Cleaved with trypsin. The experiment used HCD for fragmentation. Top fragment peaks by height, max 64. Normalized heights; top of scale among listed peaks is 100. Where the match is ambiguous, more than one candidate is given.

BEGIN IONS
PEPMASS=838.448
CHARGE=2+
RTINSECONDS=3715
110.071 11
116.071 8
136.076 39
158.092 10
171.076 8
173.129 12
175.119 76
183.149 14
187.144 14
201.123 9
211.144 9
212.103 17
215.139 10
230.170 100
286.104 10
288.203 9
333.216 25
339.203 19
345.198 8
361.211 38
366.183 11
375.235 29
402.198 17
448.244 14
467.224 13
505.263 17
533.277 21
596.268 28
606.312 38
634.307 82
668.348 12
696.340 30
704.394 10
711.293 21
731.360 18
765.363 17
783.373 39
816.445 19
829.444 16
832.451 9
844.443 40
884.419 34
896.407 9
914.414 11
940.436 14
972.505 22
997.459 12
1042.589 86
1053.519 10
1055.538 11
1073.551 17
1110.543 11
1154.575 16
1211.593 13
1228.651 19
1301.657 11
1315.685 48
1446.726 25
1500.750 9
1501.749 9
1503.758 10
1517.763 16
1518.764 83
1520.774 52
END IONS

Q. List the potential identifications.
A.
1) [TMT6plex]-MSGEPIQTVESIR	99%

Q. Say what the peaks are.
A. 175.119 -> y1, 288.203 -> y2, 375.235 -> y3, 704.394 -> y6, 832.451 -> y7, 1042.589 -> y9, 1228.651 -> y11, 1315.685 -> y12, 361.211 -> b1, 448.244 -> b2, 505.263 -> b3, 634.307 -> b4, 731.360 -> b5, 844.443 -> b6, 972.505 -> b7, 1073.551 -> b8, 1301.657 -> b10, 158.092 -> y1-NH3, 606.312 -> y11-NH3^2, 1055.538 -> b8-H2O, 333.216 -> a1, 816.445 -> a6, 829.444 -> precursor-H2O^2, 173.129 -> int TV-CO, 183.149 -> int PI-CO, 201.123 -> int TV, 211.144 -> int PI, 339.203 -> int PIQ, 230.170 -> intact tag

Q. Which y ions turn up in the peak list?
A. y1, y2, y3, y6, y7, y9, y11 and y12.